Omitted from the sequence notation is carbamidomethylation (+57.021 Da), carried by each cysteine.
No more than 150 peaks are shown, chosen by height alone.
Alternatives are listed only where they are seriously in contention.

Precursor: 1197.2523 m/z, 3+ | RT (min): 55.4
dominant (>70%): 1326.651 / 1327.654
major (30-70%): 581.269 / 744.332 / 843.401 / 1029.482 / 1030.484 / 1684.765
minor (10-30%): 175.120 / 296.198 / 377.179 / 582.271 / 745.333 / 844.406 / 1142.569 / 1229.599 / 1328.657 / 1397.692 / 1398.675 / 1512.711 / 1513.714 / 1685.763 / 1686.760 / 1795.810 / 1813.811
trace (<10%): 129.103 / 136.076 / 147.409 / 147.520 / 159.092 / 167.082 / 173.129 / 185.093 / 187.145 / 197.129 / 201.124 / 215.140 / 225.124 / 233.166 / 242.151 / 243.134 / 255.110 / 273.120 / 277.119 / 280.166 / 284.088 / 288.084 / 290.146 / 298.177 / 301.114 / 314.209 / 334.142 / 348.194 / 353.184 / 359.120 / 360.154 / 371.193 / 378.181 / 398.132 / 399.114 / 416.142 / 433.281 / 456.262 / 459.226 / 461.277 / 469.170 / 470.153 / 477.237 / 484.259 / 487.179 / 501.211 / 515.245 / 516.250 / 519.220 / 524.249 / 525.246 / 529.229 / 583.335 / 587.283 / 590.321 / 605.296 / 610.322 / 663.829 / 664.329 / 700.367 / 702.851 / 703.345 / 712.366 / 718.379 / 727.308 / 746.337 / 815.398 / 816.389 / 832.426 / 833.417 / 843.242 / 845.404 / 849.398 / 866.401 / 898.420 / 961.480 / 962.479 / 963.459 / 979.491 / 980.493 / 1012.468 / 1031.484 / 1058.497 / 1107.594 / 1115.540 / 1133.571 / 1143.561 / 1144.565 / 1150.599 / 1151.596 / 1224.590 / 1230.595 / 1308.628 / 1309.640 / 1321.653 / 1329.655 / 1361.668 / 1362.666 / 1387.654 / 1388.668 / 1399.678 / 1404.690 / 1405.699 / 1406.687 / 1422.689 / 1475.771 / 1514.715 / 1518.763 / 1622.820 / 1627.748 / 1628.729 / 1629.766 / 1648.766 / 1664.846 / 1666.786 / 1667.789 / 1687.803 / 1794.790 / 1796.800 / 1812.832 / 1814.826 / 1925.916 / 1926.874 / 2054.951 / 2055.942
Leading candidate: ISLFEGANFK(carb)GNTIEIQGDDAPSLWVYGFSDR 90%
Calculated monoisotopic mass: 3588.7161 Da
Precursor mass error: +5.3 ppm
Share of listed intensity explained: 82%
Protein match: Beta-crystallin B1 (CRYBB1, P53674)
Organism: Homo sapiens
Precursor neutral mass: 3588.735 Da
Explained peaks:
y11: 1326.65
y11 isotope: 1327.65
y6: 744.33
y8: 1029.48
y5: 581.27
y7: 843.40
y15: 1684.77
y8 isotope: 1030.48
y15 isotope: 1685.76
y12: 1397.69
y6 isotope: 745.33
y11 2nd isotope: 1328.66
y1: 175.12
y3: 377.18
y7 isotope: 844.41
y15 2nd isotope: 1686.76
y13: 1512.71
y10: 1229.60
b3-18: 296.20
y13 isotope: 1513.71
y5 isotope: 582.27
y16-17: 1795.81
y9: 1142.57
int. QGDD: 416.14
y16: 1812.83
y11^2: 663.83
y8 2nd isotope: 1031.48
y4: 524.25
b9: 979.49
y14: 1627.75
int. PSLW: 484.26
y11^2 isotope: 664.33
y16-17 isotope: 1796.80
y10 isotope: 1230.60
int. PSL: 298.18
int. PSL-18: 280.17
b2: 201.12
b8-17: 815.40
int. SLFE: 477.24
b8: 832.43
int. PS-18: 167.08
b3: 314.21
b10-17: 1133.57
y7 2nd isotope: 845.40
b13-17^2: 703.35
int. TI: 215.14
int. IQ: 242.15
b9 isotope: 980.49
int. FE: 277.12
int. EIQ-18: 353.18
b7: 718.38
int. IE: 243.13
int. IE-18: 225.12
b13-18 isotope: 1405.70
y6 2nd isotope: 746.34
imm(W): 159.09
b5: 590.32
int. PS: 185.09
y2-17: 273.12
int. QGD: 301.11
y13 2nd isotope: 1514.72
b13-18^2: 702.85
y17: 1925.92
b10: 1150.60
y11 3rd isotope: 1329.66
int. GDD: 288.08
y29-18^2: 1629.77
y18 isotope: 2055.94
int. TI-18: 197.13
y2: 290.15
int. SLF: 348.19
y3-17: 360.15
y18: 2054.95
b14-17: 1518.76
a4: 433.28
b13-18: 1404.69
a2: 173.13
b4: 461.28
b7-18: 700.37
y17^2: 963.46
b15: 1664.85
int. EIQ: 371.19
y6-17: 727.31
b12: 1321.65
b10 isotope: 1151.60
int. GDDA: 359.12
imm(Y): 136.08
b23^2: 1224.59
int. TI-28: 187.15
y3 isotope: 378.18
b9-18: 961.48
y8^2: 515.25
int. FEG: 334.14

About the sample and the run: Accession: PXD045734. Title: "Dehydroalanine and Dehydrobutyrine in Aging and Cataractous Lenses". The sample is from Homo sapiens. The sample: material: lens fiber cells; extract: urea-insoluble fraction; lens region: outer nucleus. Protein digestion was performed with trypsin. Acquisition details: instrument Q Exactive, fragmentation HCD.